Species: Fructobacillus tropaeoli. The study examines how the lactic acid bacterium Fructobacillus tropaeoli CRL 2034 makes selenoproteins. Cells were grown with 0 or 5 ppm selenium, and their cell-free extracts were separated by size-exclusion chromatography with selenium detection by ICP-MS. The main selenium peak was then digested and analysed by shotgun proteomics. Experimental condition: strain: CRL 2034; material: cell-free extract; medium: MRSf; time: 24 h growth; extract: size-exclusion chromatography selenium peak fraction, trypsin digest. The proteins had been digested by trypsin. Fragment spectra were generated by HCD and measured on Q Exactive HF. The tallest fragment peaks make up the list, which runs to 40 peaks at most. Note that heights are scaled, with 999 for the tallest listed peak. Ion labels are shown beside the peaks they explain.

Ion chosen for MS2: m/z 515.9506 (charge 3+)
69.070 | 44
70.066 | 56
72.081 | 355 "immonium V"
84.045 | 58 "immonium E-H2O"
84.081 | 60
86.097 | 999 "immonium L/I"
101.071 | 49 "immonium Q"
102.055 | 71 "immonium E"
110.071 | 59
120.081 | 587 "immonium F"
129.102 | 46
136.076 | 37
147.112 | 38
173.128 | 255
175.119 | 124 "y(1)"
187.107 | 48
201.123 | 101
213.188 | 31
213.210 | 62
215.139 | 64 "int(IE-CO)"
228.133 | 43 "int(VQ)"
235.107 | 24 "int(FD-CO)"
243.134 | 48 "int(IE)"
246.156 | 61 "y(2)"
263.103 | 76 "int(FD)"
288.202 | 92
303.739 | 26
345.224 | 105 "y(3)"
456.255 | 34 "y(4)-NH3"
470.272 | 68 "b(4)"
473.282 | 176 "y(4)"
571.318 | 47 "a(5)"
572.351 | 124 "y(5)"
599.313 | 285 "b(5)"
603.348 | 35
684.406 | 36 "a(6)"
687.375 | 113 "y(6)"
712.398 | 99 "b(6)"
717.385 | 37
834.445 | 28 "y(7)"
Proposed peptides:
1. RAIEEIFDVQVAR (confident)
Modifications: none | Chemical formula: C68H112N20O21 | Precursor error: -0.7 ppm | Cleavages seen: 9 of 12 | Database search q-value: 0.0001 | Protein: Large ribosomal subunit protein uL23 (rplW, A0A3F3HBM4) | Order taken from the database: R1-E4